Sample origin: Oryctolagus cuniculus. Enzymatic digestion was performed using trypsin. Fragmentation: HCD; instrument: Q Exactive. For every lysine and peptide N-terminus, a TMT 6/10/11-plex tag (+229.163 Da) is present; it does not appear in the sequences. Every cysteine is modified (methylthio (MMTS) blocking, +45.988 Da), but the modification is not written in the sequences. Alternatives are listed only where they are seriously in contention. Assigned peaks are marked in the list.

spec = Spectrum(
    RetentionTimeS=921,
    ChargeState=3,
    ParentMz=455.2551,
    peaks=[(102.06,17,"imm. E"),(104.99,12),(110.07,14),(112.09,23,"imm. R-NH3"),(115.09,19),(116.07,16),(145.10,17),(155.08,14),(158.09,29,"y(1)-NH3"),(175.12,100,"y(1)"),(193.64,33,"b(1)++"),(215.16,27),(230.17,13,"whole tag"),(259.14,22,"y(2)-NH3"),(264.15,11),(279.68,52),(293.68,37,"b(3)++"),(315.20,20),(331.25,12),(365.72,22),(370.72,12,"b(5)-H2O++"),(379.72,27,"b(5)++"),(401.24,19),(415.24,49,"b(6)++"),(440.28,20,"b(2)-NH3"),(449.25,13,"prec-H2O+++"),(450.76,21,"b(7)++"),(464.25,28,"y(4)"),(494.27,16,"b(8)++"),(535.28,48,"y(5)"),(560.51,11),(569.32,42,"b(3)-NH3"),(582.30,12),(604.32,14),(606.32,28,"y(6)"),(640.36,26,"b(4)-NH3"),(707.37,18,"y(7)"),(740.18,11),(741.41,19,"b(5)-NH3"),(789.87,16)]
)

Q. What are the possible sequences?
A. {"RAEATAASTTR": 0.99}

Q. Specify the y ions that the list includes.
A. y1, y4, y5, y6 and y7.

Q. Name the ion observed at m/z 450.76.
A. m/z 450.76 corresponds to b(7)++, i.e. the first 7 residues (RAEATAA), charge 2+.